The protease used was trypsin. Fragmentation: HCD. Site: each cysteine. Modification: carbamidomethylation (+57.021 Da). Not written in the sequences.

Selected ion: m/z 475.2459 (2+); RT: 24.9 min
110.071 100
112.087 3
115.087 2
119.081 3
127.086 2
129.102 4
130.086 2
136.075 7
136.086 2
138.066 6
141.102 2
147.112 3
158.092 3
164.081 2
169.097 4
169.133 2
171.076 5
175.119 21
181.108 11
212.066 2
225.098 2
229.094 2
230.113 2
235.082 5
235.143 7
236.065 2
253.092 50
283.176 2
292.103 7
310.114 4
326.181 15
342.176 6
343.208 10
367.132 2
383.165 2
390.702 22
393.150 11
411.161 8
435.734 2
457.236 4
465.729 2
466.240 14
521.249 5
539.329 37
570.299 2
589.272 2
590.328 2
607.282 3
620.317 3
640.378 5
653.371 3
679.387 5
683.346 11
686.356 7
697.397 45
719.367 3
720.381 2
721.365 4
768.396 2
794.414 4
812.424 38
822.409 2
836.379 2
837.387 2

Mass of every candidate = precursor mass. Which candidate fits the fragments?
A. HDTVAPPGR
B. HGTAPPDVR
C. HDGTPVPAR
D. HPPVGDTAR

Best fit: C
Matched b and y fragment ions: 4 for A, 2 for B, 10 for C and 2 for D.

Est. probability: 99%
Fragment ions: {"175.119": "y1", "343.208": "y3", "539.329": "y5", "640.378": "y6", "697.397": "y7", "812.424": "y8", "253.092": "b2", "310.114": "b3", "411.161": "b4", "607.282": "b6", "158.092": "y1-NH3", "326.181": "y3-NH3", "679.387": "y7-H2O", "794.414": "y8-H2O", "235.082": "b2-H2O", "292.103": "b3-H2O", "393.150": "b4-H2O", "589.272": "b6-H2O", "225.098": "a2", "383.165": "a4", "466.240": "precursor-H2O 2+", "141.102": "internal PA-CO", "169.097": "internal PA", "110.071": "imm(H)", "112.087": "imm(R-NH3)"}